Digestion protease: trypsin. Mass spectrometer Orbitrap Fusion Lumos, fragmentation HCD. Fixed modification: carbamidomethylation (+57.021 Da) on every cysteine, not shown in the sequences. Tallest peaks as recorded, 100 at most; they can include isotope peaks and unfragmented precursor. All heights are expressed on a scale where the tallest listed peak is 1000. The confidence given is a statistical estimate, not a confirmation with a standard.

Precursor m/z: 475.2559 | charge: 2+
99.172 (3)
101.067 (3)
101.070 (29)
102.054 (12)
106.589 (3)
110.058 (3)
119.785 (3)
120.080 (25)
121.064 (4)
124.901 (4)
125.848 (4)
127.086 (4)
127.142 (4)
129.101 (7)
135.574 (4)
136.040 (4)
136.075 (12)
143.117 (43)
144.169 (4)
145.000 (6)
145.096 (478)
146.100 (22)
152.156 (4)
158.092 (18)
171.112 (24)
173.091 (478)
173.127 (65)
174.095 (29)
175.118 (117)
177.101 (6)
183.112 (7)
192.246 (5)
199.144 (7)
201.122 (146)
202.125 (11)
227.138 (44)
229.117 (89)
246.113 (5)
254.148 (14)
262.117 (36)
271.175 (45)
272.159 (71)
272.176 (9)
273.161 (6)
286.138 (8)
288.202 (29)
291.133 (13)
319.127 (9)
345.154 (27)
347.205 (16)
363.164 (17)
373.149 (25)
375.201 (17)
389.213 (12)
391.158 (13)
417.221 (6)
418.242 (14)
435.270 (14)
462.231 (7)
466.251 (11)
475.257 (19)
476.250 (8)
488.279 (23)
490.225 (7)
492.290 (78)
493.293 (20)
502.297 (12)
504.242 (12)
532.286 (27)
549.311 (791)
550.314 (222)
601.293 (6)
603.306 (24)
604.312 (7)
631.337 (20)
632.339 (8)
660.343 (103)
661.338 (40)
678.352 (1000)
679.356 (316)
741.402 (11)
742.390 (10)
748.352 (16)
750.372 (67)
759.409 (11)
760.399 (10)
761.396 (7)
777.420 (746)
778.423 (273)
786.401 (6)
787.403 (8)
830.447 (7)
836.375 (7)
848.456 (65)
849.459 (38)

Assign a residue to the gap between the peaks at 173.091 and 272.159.
The gap equals 99.068 and corresponds to valine (V), which has a residue mass of 99.068.

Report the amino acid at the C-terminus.
R, that is, arginine.

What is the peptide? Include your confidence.
TAVEGGFLR (confidence 0.99)

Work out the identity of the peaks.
[(175.12, "y(1)"), (288.20, "y(2)"), (435.27, "y(3)"), (492.29, "y(4)"), (549.31, "y(5)"), (678.35, "y(6)"), (777.42, "y(7)"), (389.21, "y(7)^2"), (848.46, "y(8)"), (173.09, "b(2)"), (272.16, "b(3)"), (158.09, "y(1)-17"), (271.18, "y(2)-17"), (418.24, "y(3)-17"), (532.29, "y(5)-17"), (660.34, "y(6)-18"), (759.41, "y(7)-18"), (760.40, "y(7)-17"), (830.45, "y(8)-18"), (254.15, "b(3)-18"), (145.10, "a(2)"), (466.25, "p-18^2"), (475.26, "p^2"), (143.12, "int AV-28"), (171.11, "int AV"), (201.12, "int VE-28"), (229.12, "int VE"), (262.12, "int GGF"), (286.14, "int VEG"), (375.20, "int GGFL"), (391.16, "int EGGF"), (102.05, "imm E"), (120.08, "imm F"), (146.10, "a(2) isotope"), (174.10, "b(2) isotope"), (202.13, "int VE-28 isotope"), (272.18, "y(2)-17 isotope"), (273.16, "b(3) isotope"), (493.29, "y(4) isotope"), (550.31, "y(5) isotope"), (679.36, "y(6) isotope"), (761.40, "y(7)-17 isotope"), (778.42, "y(7) isotope"), (849.46, "y(8) isotope")]

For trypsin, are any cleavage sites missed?
Zero missed sites.